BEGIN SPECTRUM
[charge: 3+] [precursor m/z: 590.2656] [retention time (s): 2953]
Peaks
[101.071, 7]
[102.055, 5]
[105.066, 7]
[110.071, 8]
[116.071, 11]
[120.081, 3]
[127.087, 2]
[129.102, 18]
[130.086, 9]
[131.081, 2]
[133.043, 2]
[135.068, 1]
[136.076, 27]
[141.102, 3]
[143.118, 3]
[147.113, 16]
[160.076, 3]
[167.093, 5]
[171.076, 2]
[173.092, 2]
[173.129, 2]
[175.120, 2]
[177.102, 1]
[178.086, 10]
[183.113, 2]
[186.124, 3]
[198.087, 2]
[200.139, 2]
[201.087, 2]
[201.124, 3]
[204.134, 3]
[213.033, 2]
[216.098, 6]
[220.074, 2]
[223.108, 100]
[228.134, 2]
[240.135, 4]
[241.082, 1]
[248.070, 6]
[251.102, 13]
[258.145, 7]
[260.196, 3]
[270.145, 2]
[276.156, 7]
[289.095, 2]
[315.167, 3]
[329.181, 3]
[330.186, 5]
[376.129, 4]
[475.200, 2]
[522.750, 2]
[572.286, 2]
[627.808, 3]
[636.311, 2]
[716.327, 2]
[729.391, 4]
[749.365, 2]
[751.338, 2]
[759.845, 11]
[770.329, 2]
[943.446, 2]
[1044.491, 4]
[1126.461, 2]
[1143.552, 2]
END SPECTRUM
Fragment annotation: a(2) = 223.11 | immonium Y = 136.08 | y(1)-18 = 129.10 | y(1) = 147.11 | b(2) = 251.10 | y(13)(2+) = 759.85 | y(1)-17 = 130.09 | immonium H = 110.07 | y(2)-18 = 258.15 | immonium Q = 101.07 | y(2) = 276.16 | SC[+57.0215] internal = 248.07 | immonium E = 102.06 | SC[+57.0215]Q internal = 376.13 | y(9) = 1044.49 | QVT internal = 329.18 | VT internal = 201.12 | y(11)-17(2+) = 627.81 | y(9)(2+) = 522.75 | y(12)(2+) = 716.33 | C[+57.0215]Q internal = 289.10 | immonium C(cam) = 133.04 | y(8) = 943.45 | y(13)-17(2+) = 751.34 | QV-28 internal = 200.14 | QV internal = 228.13 | y(10)(2+) = 572.29 | y(7) = 749.37 | VT-18 internal = 183.11 | SC[+57.0215]-28 internal = 220.07 | VT-28 internal = 173.13 | y(10) = 1143.55 | y(11)(2+) = 636.31
Top candidate: SYSC[+57.0215]QVTH[+57.0215]EGSTVEK
Confidence: 75%

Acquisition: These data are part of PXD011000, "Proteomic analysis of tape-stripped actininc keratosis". Origin (species): Homo sapiens. Enzymatic digestion was performed using trypsin. Note that the data were acquired on Q Exactive with HCD fragmentation.